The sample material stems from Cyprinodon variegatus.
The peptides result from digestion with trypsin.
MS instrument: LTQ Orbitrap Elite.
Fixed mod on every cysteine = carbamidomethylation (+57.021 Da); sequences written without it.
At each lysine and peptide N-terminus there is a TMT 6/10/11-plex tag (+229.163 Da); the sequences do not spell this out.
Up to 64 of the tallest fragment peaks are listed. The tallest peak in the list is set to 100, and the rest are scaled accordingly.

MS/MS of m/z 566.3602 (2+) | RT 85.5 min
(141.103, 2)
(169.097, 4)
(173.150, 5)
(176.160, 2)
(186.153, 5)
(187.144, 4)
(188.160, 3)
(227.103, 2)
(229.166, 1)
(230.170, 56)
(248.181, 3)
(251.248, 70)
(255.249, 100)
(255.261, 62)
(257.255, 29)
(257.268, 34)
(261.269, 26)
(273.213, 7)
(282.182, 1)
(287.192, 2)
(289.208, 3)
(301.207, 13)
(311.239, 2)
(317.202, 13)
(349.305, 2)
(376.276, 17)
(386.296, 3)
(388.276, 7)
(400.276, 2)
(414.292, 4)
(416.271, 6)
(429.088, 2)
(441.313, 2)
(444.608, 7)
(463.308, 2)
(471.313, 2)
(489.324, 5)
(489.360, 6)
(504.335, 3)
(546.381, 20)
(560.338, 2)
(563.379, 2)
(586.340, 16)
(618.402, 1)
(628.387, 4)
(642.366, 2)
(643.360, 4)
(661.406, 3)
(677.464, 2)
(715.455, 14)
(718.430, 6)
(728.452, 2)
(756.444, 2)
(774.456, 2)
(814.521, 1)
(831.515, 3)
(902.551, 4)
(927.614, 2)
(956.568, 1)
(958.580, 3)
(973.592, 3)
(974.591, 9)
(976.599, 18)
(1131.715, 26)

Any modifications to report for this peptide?
Yes, deamidation on N4.

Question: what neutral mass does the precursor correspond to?
First m/z − 1.00728, then × 2: 1130.706 Da.

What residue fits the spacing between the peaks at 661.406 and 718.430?
The difference is 57.024, which corresponds to glycine (G), residue mass 57.021.

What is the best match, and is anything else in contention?
* ALGN[Deamidated]GIK (99%)

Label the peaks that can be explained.
y(1)+ at 376.276, y(2)+ at 489.360, y(3)+ at 546.381, y(4)+ at 661.406, y(5)+ at 718.430, y(6)+ at 831.515, b(1)+ at 301.207, b(2)+ at 414.292, b(3)+ at 471.313, b(4)+ at 586.340, b(5)+ at 643.360, b(6)+ at 756.444, a(1)+ at 273.213, a(2)+ at 386.296, a(6)+ at 728.452, p+ at 1131.715, intact tag at 230.170

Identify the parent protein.
N-acetylneuraminate-9-phosphate synthase (A0A3Q2EFL1), residues 272 to 278.

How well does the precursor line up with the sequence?
The error is -0.6 ppm, given a calculated m/z of 566.3605.

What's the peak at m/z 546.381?
Ion: y(3)+. m/z: 546.381. Corresponds to the last 3 residues (GIK), charge 1+.

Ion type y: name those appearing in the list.
y1, y2, y3, y4, y5 and y6.